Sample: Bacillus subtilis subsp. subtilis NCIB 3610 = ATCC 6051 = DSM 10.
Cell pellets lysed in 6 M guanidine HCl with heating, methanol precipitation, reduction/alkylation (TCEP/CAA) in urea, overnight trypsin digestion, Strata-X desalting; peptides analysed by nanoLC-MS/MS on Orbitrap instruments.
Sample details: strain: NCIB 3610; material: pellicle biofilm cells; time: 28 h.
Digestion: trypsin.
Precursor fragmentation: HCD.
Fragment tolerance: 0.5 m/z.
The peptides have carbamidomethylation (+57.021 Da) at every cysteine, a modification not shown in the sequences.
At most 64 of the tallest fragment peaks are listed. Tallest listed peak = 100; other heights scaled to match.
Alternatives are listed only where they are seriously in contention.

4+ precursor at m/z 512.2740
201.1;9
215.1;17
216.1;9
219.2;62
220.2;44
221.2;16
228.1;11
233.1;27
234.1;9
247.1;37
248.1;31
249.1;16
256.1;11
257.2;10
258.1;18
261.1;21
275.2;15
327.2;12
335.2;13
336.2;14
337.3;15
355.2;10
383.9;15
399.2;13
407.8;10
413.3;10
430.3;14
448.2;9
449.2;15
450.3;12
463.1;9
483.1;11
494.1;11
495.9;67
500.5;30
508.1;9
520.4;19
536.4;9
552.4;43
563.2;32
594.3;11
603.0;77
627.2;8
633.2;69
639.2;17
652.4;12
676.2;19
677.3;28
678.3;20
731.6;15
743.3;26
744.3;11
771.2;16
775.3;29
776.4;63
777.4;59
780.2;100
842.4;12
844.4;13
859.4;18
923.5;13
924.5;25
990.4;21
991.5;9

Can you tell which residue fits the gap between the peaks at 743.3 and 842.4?
With a residue mass of 99.1, valine (V) matches the gap of 99.1.

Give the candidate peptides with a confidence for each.
MEVKPSAVTLMADRLEQK
Conf.: 99%

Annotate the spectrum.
[(233.1, "a2"), (258.1, "y2-NH3"), (261.1, "b2"), (275.2, "y2"), (430.3, "y7++"), (495.9, "y8++"), (552.4, "y9++"), (563.2, "y15+++"), (603.0, "y10++"), (652.4, "y11++"), (731.6, "y13++"), (743.3, "b7"), (744.3, "b7 M+1"), (780.2, "y14++"), (842.4, "b8"), (859.4, "y7"), (990.4, "y8"), (991.5, "y8 M+1")]